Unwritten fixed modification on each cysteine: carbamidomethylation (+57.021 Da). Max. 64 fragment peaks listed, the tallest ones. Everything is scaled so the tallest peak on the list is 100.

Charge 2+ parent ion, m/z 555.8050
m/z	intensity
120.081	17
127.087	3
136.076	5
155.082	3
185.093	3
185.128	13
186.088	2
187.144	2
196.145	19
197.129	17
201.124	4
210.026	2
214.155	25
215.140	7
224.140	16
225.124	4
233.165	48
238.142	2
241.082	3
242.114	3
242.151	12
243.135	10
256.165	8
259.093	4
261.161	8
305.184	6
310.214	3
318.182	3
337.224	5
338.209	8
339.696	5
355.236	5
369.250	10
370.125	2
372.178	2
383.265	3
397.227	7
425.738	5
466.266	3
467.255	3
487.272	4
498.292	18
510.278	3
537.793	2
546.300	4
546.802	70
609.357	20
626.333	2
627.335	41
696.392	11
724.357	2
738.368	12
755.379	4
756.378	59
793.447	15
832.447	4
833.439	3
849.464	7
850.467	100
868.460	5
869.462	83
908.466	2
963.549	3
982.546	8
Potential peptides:
1. QLLEEELAR(+10.01) 99%
Modified residues: a heavy SILAC label on R9 | Elemental formula: C41[13C]6H81N9[15N]4O17 | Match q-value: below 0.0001 | Order taken from the database: none
Assigned peaks: 869.462 -> y_7, 546.802 -> prec-H2O++, 756.378 -> y_6, 627.335 -> y_5, 214.155 -> a_2, 498.292 -> y_4, 224.140 -> b_2-H2O, 185.128 -> y_1, 738.368 -> y_6-H2O, 242.151 -> b_2, 369.250 -> y_3, 243.135 -> int(LE), 256.165 -> y_2, 982.546 -> y_8, 338.209 -> b_3-NH3, 215.140 -> int(LE-CO), 337.224 -> b_3-H2O, 355.236 -> b_3, 225.124 -> b_2-NH3, 259.093 -> int(EE), 466.266 -> b_4-H2O, 241.082 -> int(EE-H2O), 467.255 -> b_4-NH3, 372.178 -> int(LEE), 724.357 -> b_6-H2O

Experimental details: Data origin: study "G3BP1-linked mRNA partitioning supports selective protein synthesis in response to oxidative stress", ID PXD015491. Origin (species): Homo sapiens. Experimental condition: strain: PC-3; material: cells; extract: streptavidin pull-down of APEX-biotinylated proteins; silac mix: light empty-vector APEX control and heavy APEX-G3BP1. enzyme=trypsin. Spectra were acquired by HCD fragmentation; the instrument was Orbitrap Fusion Lumos.